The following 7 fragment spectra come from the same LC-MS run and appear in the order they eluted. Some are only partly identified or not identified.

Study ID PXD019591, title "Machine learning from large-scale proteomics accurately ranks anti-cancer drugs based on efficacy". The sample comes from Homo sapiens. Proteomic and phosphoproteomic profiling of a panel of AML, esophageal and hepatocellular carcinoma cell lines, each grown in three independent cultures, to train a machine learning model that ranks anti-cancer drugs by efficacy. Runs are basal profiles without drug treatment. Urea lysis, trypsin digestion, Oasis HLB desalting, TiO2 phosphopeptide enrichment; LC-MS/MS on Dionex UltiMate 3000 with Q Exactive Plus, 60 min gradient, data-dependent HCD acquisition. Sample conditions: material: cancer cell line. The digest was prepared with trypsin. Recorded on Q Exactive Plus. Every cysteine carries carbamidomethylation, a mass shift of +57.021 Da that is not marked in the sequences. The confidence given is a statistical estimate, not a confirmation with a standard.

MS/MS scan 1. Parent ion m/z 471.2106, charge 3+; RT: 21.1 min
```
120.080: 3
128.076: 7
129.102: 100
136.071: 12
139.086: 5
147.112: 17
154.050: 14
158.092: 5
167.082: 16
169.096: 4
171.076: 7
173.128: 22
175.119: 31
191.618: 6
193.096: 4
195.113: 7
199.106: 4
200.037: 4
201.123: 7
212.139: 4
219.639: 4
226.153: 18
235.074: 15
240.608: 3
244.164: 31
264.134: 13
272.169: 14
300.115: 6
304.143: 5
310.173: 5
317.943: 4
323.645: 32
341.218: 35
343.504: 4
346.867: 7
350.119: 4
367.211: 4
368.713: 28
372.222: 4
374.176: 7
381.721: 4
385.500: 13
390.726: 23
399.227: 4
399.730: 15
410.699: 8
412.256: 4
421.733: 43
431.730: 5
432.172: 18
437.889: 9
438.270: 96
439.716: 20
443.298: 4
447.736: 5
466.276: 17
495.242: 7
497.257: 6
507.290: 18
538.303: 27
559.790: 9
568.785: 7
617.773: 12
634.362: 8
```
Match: LSM(+15.99)EDSKS(+79.97)PPPK
Conf.: probable, 85%
Could also be: LSM(+15.99)EDS(+79.97)KSPPPK [unlikely, 10%]
Positional isomers that this scan does not fully resolve.
Chemical formula: C56H95N14O24PS
Mass error: -0.2 ppm
Cleavages seen: 6 of 11
From protein: Regulation of nuclear pre-mRNA domain-containing protein 1B (RPRD1B, Q9NQG5)
Position in protein: 127-138
Observed mass: 1410.610 Da
Order not shown by the fragments: L1-S2, M3-D5, S6-S8
Fragment annotation, assuming the first: 147.112 y1 +K, 244.164 y2 +P, 341.218 y3 +P, 438.270 y4 +P, 219.639 y4^2+, 410.699 y7^2+ +SKS(+79.97), 201.123 b2 +LS, 129.102 y1-H2O, 226.153 y2-H2O, 507.290 y5-H3PO4, 173.128 a2

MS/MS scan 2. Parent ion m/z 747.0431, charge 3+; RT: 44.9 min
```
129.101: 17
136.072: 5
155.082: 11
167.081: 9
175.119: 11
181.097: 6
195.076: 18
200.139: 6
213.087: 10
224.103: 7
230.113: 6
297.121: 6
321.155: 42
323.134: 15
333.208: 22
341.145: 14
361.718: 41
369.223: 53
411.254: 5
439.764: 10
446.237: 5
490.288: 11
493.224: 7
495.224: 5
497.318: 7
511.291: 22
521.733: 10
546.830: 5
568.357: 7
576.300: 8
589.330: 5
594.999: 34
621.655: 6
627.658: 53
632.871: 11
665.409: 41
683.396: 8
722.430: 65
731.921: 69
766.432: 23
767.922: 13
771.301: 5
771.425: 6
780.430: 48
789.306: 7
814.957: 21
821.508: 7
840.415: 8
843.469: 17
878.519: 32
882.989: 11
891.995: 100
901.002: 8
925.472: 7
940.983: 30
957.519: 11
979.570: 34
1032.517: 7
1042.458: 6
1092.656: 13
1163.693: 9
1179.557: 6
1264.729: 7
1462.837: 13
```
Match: ETQPGPS(+79.97)PTTALTGVGPAKPPR
Conf.: confident, 99%
Could also be: none in contention
Chemical formula: C94H156N27O34P
Mass error: +1.3 ppm
Cleavages seen: 15 of 21
From protein: Ras-related protein Rab-44 (RAB44, Q7Z6P3)
Position in protein: 563-584
Observed mass: 2238.107 Da
Order not shown by the fragments: E1-Q3, P4-S7
Fragment annotation: 175.119 y1 +R, 369.223 y3 +PP, 497.318 y4 +K, 568.357 y5 +A, 665.409 y6 +P, 333.208 y6^2+, 722.430 y7 +G, 361.718 y7^2+, 821.508 y8 +V, 411.254 y8^2+, 878.519 y9 +G, 439.764 y9^2+, 979.570 y10 +T, 490.288 y10^2+, 1092.656 y11 +L, 546.830 y11^2+, 1163.693 y12 +A, 1264.729 y13 +T, 632.871 y13^2+, 683.396 y14^2+ +T, 1462.837 y15 +P, 731.921 y15^2+, 940.983 y19^2+, 627.658 y19^3+, 766.432 y16-H3PO4^2+, 814.957 y17-H3PO4^2+, 843.469 y18-H3PO4^2+, 891.995 y19-H3PO4^2+, 213.087 b2-H2O, 341.145 b3-H2O, 495.224 b5-H2O, 155.082 internal PG, 200.139 internal AK, 230.113 internal TQ

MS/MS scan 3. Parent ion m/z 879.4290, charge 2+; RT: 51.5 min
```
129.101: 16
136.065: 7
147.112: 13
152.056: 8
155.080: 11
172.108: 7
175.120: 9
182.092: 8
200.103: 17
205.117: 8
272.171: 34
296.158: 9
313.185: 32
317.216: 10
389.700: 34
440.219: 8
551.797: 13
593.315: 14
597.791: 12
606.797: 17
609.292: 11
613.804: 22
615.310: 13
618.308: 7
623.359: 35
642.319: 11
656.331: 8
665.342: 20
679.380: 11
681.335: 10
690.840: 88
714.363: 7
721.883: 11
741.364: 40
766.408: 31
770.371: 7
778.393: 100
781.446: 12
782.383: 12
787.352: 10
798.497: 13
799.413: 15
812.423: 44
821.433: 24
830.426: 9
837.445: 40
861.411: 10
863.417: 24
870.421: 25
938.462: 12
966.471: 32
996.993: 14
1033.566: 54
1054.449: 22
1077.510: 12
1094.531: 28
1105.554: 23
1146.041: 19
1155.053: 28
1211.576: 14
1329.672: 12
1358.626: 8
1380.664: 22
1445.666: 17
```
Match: QAISGTS(+79.97)PVASSFQGIK
Conf.: probable, 95%
Could also be: none in contention
Chemical formula: C73H121N20O28P
Mass error: +2.1 ppm
Cleavages seen: 9 of 16
From protein: Breast cancer type 2 susceptibility protein (BRCA2, P51587)
Position in protein: 486-502
Observed mass: 1756.843 Da
Order not shown by the fragments: Q1-A2, G5-S7, P8-V9, S12-Q14, G15-I16
Fragment annotation: 147.112 y1 +K, 317.216 y3 +GI, 679.380 y6 +SFQ, 766.408 y7 +S, 837.445 y8 +A, 1033.566 y10 +PV, 1358.626 y13 +GTS(+79.97), 1445.666 y14 +S, 200.103 b2 +QA, 313.185 b3 +I, 129.101 y1-H2O, 551.797 y11-H3PO4^2+, 182.092 b2-H2O, 296.158 b3-NH3, 172.108 a2, 870.421 precursor-H2O^2+

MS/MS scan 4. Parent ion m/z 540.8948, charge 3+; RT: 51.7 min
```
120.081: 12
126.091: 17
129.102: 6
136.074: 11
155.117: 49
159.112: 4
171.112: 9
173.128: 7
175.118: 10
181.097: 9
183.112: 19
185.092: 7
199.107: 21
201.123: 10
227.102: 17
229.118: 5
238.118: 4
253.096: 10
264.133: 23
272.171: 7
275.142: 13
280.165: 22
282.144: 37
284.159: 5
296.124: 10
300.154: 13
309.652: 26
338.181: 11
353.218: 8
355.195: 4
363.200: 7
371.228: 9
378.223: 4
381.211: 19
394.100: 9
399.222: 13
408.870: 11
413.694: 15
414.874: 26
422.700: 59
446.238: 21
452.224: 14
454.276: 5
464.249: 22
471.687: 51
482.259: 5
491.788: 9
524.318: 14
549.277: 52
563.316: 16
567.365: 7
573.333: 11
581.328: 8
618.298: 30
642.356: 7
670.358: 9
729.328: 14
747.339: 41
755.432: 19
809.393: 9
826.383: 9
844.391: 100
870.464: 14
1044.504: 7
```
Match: S(+79.97)LPTTVPES(+79.97)PNYR
Conf.: likely, 65%
Could also be: SLPT(+79.97)TVPES(+79.97)PNYR [unlikely, 20%]; SLPTT(+79.97)VPES(+79.97)PNYR [unlikely, 15%]
Positional isomers that this scan does not fully resolve.
From protein: La-related protein 1 (LARP1, Q6PKG0)
Position in protein: 766-778
Observed mass: 1619.663 Da
Fragment annotation, assuming the first: 175.118 y1 +R, 338.181 y2 +Y, 452.224 y3 +N, 549.277 y4 +P, 275.142 y4^2+, 471.687 y7^2+ +PES(+79.97), 618.298 y5-H3PO4, 309.652 y5-H3PO4^2+, 747.339 y6-H3PO4, 844.391 y7-H3PO4, 422.700 y7-H3PO4^2+, 1044.504 y9-H3PO4, 183.112 b2-H3PO4, 280.165 b3-H3PO4, 381.211 b4-H3PO4, 482.259 b5-H3PO4, 581.328 b6-H3PO4, 253.096 a2, 171.112 internal PT-CO, 173.128 internal TV-CO, 181.097 internal PT-H2O, 199.107 internal PT, 201.123 internal TV, 227.102 internal PE, 282.144 internal PTT-H2O, 300.154 internal PTT, 394.100 internal PES(+79.97), 399.222 internal PTTV, 136.074 immonium Y

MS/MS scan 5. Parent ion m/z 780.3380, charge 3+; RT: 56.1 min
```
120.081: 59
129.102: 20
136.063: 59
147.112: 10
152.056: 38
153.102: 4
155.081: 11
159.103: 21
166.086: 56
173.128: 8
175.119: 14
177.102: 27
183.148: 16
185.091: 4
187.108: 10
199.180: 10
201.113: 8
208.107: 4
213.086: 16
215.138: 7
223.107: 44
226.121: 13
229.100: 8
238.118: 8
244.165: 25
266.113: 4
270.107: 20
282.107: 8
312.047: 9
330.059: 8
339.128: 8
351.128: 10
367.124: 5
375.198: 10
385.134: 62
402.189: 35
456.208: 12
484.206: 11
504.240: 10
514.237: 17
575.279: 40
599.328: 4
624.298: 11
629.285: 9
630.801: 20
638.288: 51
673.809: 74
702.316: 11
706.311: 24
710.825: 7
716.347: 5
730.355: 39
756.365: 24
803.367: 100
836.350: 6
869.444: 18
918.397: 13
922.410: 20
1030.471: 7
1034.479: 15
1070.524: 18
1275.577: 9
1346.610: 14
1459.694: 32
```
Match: (-17.03)-QAPPHIELSNSS(+79.97)PDPMAEAER
Conf.: likely, 75%
Could also be: (-17.03)-QAPPHIELSNS(+79.97)SPDPMAEAER [unlikely, 20%]
Positional isomers that this scan does not fully resolve.
From protein: PALM2-AKAP2 fusion protein (PALM2AKAP2, Q9Y2D5)
Position in protein: 341-361
Observed mass: 2337.992 Da
Fragment annotation, assuming the first: 175.119 y1 +R, 375.198 y3 +AE, 504.240 y4 +E, 575.279 y5 +A, 706.311 y6 +M, 803.367 y7 +P, 402.189 y7^2+, 918.397 y8 +D, 514.237 b5, 756.365 b7 +IE, 869.444 b8 +L, 1070.524 b10 +SN, 155.081 a2

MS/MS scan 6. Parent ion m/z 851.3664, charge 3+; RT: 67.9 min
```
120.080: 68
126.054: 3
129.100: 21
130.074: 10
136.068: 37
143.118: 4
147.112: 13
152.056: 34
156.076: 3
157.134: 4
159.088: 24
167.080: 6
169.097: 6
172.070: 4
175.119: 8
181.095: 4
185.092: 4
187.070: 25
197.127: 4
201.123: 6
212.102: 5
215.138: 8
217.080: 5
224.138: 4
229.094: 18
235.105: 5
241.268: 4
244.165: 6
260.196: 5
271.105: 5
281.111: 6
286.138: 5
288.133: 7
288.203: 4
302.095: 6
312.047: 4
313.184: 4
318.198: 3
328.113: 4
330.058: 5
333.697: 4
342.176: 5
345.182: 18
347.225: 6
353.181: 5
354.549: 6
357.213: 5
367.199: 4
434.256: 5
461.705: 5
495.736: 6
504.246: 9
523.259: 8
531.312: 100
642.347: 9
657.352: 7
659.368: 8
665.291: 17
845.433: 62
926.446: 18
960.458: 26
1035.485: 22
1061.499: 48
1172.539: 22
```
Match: WTLDAS(+79.97)QSS(+79.97)LLETDGEQPSSLK
Conf.: possible, 45%
Could also be: WTLDAS(+79.97)QS(+79.97)SLLETDGEQPSSLK [unlikely, 25%]; WTLDASQS(+79.97)S(+79.97)LLETDGEQPSSLK [unlikely, 15%]
Positional isomers that this scan does not fully resolve.
From protein: PH and SEC7 domain-containing protein 4 (PSD4, Q8NDX1)
Position in protein: 483-504
Observed mass: 2551.077 Da
Fragment annotation, assuming the first: 147.112 y1 +K, 260.196 y2 +L, 347.225 y3 +S, 434.256 y4 +S, 531.312 y5 +P, 659.368 y6 +Q, 845.433 y8 +GE, 960.458 y9 +D, 1061.499 y10 +T, 288.133 b2 +WT, 129.100 y1-H2O, 642.347 y6-NH3, 1172.539 y11-H2O, 302.095 internal DGE, 159.088 immonium W

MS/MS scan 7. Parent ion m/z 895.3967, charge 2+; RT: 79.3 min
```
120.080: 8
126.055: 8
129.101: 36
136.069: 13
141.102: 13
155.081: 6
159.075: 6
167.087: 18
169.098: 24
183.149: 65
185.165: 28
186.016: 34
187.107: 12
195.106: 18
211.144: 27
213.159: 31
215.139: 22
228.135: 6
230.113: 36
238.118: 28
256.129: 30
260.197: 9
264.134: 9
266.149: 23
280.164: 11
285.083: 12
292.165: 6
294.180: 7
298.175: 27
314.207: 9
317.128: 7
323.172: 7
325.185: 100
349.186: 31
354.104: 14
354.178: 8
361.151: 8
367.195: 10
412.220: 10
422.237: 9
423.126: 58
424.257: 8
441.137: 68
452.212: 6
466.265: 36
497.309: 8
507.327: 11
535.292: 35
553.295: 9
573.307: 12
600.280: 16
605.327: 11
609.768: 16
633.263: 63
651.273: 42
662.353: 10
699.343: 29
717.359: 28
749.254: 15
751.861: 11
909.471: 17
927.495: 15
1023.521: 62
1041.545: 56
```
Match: VLTQMGSPLNPISS(+79.97)VS(+79.97)
Conf.: likely, 75%
Could also be: VLTQMGSPLNPIS(+79.97)SVS(+79.97) [unlikely, 15%]; VLTQMGSPLNPIS(+79.97)S(+79.97)VS [unlikely, 10%]
Positional isomers that this scan does not fully resolve.
From protein: Mothers against decapentaplegic homolog 5 (SMAD5, Q99717)
Position in protein: 450-465
Observed mass: 1788.779 Da
Fragment annotation, assuming the first: 186.016 y1 +S(+79.97), 285.083 y2 +V, 749.254 y6, 213.159 b2 +VL, 314.207 b3 +T, 573.307 b5 +QM, 717.359 b7 +GS, 927.495 b9 +PL, 1041.545 b10 +N, 187.107 y2-H3PO4, 354.104 y3-H3PO4, 441.137 y4-H3PO4, 651.273 y6-H3PO4, 424.257 b4-H2O, 699.343 b7-H2O, 909.471 b9-H2O, 1023.521 b10-H2O, 185.165 a2, 280.164 internal SPL-H2O, 298.175 internal SPL, 317.128 internal QMG, 325.185 internal PLN, 361.151 internal TQM, 412.220 internal SPLN, 422.237 internal PLNP